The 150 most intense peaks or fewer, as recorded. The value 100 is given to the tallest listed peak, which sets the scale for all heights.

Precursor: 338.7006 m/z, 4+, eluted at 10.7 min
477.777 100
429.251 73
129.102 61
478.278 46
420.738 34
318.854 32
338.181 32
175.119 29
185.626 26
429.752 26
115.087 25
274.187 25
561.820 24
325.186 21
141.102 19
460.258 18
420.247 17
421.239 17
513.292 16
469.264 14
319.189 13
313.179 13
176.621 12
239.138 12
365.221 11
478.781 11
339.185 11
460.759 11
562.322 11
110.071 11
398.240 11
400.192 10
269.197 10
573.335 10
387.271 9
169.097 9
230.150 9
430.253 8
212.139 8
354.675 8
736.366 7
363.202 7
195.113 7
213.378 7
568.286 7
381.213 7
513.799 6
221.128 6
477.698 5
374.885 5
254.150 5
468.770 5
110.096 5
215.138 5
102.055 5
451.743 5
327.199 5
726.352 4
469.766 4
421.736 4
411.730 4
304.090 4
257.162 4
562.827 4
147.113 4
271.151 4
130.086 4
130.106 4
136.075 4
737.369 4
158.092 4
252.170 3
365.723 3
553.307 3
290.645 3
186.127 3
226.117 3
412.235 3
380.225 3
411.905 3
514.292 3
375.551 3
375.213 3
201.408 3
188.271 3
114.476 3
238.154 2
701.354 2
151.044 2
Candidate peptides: {"TKPAPQRGEIVR": 0.99}
Calculated monoisotopic mass: 1350.7732 Da
Precursor error: +0.1 ppm
Intensity explained: 63%
Bond coverage: 9 of 11
Residues whose order the peaks leave open: T1-K2, G8-E9
Assignments:
- y1, 175.12
- y2, 274.19
- y3, 387.27
- y5, 573.34
- y6 2+, 365.22
- y7 2+, 429.25
- y8 2+, 477.78
- y8 3+, 318.85
- y9 2+, 513.29
- y10 2+, 561.82
- y10 3+, 374.89
- b2, 230.15
- b3, 327.20
- b4, 398.24
- y1-NH3, 158.09
- y2-NH3, 257.16
- y3-NH3 2+, 185.63
- y7-H2O 2+, 420.25
- y7-NH3 2+, 420.74
- y8-H2O 2+, 468.77
- y8-NH3 2+, 469.26
- y10-NH3 2+, 553.31
- b2-H2O, 212.14
- b4-H2O, 380.23
- b4-NH3, 381.21
- internal PA-CO, 141.10
- internal PA, 169.10
- internal PQ, 226.12
- internal PQRGE, 568.29
- Imm-E, 102.06
- y3-NH3 2+ isotope, 186.13
- y8 3+ isotope, 319.19
- y6 2+ isotope, 365.72
- y7-NH3 2+ isotope, 421.24
- y7 2+ isotope, 429.75
- y7 2+ 2nd isotope, 430.25
- y8-NH3 2+ isotope, 469.77
- y8 2+ isotope, 478.28
- y8 2+ 2nd isotope, 478.78
- y9 2+ isotope, 513.80
- y10 2+ isotope, 562.32
- y10 2+ 2nd isotope, 562.83

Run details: Taxon: Maribacter sp. MAR_2009_72. For digestion, trypsin was used. Instrument used: Q Exactive HF. Fragmentation used: HCD.